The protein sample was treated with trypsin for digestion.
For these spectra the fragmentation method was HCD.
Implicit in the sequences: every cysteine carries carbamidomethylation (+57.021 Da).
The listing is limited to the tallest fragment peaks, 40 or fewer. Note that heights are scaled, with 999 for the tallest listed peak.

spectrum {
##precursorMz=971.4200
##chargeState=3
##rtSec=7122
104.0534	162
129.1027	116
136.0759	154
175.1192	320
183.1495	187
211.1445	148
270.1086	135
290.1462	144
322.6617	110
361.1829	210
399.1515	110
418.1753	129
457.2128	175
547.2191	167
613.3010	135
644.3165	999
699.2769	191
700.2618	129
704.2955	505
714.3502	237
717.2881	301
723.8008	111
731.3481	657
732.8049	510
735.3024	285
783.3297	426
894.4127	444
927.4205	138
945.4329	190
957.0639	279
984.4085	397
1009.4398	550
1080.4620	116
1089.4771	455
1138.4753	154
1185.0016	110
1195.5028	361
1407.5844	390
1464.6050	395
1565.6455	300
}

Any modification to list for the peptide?
Yes. To be listed: deamidation on N11.

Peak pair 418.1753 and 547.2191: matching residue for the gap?
A gap of 129.0438 fits glutamate (E), residue mass 129.0426.

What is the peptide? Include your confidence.
MSAQESTPIMN[Deamidated]GVTGPDGEDYSPWADR
How sure: 99%
Close rivals: nothing close

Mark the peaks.
644.32 = y5, 731.35 = y6, 1009.44 = y8, 732.80 = y13++, 704.30 = y12++, 1089.48 = y20++, 894.41 = y7, 783.33 = y14++, 984.41 = y18++, 1464.61 = y13, 1407.58 = y12, 1195.50 = y10, 175.12 = y1, 717.29 = b7-H2O, 1565.65 = y14, 735.30 = b7, 361.18 = y3, 945.43 = b9, 183.15 = internal PI-CO, 457.21 = internal PIMN[Deamidated], 547.22 = b5, 104.05 = immonium M, 1138.48 = y9, 136.08 = immonium Y, 211.14 = internal PI, 290.15 = y2, 927.42 = b9-H2O, 270.11 = internal GPD, 613.30 = internal PIMN[Deamidated]GV, 418.18 = b4, 1080.46 = y20-H2O++, 723.80 = y13-H2O++, 322.66 = y5++, 399.15 = internal PDGE

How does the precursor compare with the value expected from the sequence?
Since the calculated m/z is 971.4165, the error works out to +3.6 ppm.

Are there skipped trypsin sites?
Zero missed sites.

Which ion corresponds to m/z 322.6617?
The peak at m/z 322.6617 is assigned to y5++, which represents the last 5 residues (PWADR), charge 2+.